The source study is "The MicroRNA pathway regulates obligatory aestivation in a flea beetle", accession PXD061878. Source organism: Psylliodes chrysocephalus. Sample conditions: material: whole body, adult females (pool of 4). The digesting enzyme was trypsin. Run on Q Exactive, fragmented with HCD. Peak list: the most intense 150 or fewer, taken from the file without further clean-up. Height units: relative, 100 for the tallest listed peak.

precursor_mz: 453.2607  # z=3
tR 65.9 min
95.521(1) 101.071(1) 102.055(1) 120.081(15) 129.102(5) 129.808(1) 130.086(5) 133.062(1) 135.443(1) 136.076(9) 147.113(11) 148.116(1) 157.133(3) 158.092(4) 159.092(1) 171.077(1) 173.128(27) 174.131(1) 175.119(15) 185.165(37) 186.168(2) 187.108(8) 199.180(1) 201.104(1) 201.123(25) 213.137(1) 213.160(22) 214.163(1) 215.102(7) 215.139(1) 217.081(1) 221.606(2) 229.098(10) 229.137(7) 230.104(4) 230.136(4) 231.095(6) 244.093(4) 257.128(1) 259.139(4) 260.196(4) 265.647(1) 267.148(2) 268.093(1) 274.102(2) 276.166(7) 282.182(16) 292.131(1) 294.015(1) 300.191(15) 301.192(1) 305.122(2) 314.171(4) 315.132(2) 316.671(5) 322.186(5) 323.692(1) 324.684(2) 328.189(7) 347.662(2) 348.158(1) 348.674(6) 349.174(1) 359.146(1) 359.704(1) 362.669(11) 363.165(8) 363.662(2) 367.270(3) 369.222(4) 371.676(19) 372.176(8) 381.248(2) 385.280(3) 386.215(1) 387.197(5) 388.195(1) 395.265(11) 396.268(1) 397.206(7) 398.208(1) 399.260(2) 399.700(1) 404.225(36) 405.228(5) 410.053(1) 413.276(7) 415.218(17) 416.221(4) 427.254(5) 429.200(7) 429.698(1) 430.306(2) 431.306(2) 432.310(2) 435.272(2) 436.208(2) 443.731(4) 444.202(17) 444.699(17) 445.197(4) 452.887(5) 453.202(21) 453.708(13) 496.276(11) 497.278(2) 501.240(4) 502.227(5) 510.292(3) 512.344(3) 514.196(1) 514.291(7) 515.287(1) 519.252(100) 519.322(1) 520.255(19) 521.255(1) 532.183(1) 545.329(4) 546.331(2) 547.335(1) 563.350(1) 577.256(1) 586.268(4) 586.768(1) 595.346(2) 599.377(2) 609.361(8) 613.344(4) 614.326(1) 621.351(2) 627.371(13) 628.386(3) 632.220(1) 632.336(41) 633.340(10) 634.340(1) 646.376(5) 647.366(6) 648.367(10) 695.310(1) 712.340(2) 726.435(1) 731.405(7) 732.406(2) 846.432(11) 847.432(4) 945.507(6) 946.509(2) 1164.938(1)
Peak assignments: 175.119 y(1) +R; 276.166 y(2) +T; 404.225 y(3) +Q; 519.252 y(4) +D; 632.336 y(5) +I; 316.671 y(5)++; 731.405 y(6) +V; 846.432 y(7) +D; 945.507 y(8) +V; 213.160 b(2) +LV; 300.191 b(3) +S; 413.276 b(4) +I; 512.344 b(5) +V; 627.371 b(6) +D; 726.435 b(7) +V; 158.092 y(1)-NH3; 259.139 y(2)-NH3; 386.215 y(3)-H2O; 387.197 y(3)-NH3; 501.240 y(4)-H2O; 502.227 y(4)-NH3; 614.326 y(5)-H2O; 282.182 b(3)-H2O; 395.265 b(4)-H2O; 609.361 b(6)-H2O; 185.165 a(2); 385.280 a(4); 599.377 a(6); 173.128 int(SI-CO); 187.108 int(VS); 201.123 int(SI); 215.102 int(VD); 244.093 int(DQ); 314.171 int(VDV); 328.189 int(IVD); 399.260 int(VSIV); 415.218 int(SIVD); 427.254 int(IVDV); 101.071 Q immonium; 174.131 int(SI-CO) iso1; 186.168 a(2) iso1; 214.163 b(2) iso1; 301.192 b(3) iso1; 396.268 b(4)-H2O iso1; 405.228 y(3) iso1; 416.221 int(SIVD) iso1; 520.255 y(4) iso1; 521.255 y(4) iso2; 633.340 y(5) iso1; 634.340 y(5) iso2; 732.406 y(6) iso1; 847.432 y(7) iso1; 946.509 y(8) iso1
Proposed peptide: LVSIVDVIDQTR (confidence 99%)
Chemical formula: C59H104N16O20; Calculated monoisotopic mass: 1356.7613 Da; Error: -0.7 ppm; Share of listed intensity explained: 60%; Backbone bonds with an ion: 10 of 11; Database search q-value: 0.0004; From protein: Large ribosomal subunit protein eL14 (PSYICH_LOCUS13605, A0A9P0D647); Protein positions: 57-68; Species: Psylliodes chrysocephalus; Neutral mass: 1356.760 Da